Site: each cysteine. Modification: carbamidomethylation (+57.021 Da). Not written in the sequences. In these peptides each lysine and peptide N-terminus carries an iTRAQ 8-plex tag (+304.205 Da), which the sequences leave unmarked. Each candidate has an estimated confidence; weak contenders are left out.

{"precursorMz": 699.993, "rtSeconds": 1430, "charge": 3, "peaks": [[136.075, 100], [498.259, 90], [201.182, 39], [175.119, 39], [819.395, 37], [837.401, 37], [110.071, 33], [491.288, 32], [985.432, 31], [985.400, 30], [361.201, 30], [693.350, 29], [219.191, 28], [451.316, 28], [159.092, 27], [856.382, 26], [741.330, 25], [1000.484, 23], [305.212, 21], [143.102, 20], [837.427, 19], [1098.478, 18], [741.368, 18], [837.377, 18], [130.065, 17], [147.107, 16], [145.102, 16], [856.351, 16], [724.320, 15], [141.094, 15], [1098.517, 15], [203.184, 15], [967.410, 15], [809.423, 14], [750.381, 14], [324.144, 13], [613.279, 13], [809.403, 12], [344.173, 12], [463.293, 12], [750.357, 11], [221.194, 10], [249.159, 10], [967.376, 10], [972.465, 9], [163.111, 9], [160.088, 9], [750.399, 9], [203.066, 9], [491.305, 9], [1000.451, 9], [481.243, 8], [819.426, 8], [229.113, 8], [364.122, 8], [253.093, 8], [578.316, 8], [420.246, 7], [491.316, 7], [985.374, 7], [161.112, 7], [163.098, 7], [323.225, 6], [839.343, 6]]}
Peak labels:
110.071,imm. H
136.075,imm. Y
159.092,imm. W
175.119,y1
203.066,internal-SD
253.093,internal-DH
305.212,intact tag
324.144,internal-HW
344.173,y2-NH3
361.201,y2
463.293,a1
491.288,b1
498.259,y3
578.316,b2
613.279,y4
693.350,b3
724.320,y5-NH3
741.330,y5
750.381,b4
809.403,a5
819.395,b5-H2O
837.401,b5
839.343,y6-NH3
856.382,y6
967.410,y7-H2O
972.465,a6
985.400,y7
1000.484,b6
1098.478,y8
Rank 1: WSDGSYLEDQDHWR, probability 0.99
Formula: C86[13C]7H128N25[15N]O30; Calculated mass: 2096.9495 Da; Share of listed intensity explained: 61%; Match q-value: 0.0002; Neutral mass: 2096.957 Da; Stretches of unproven order: none

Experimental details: Sample organism: Arachis hypogaea. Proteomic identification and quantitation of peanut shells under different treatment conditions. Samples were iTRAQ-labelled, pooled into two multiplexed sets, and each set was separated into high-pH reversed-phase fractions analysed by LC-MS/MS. The sample: run type: fraction series; material: shell; extract: high-pH reversed-phase peptide fraction; itraq channels: mixed treatment conditions. Proteins were digested with trypsin. Acquisition was done on TripleTOF 5600.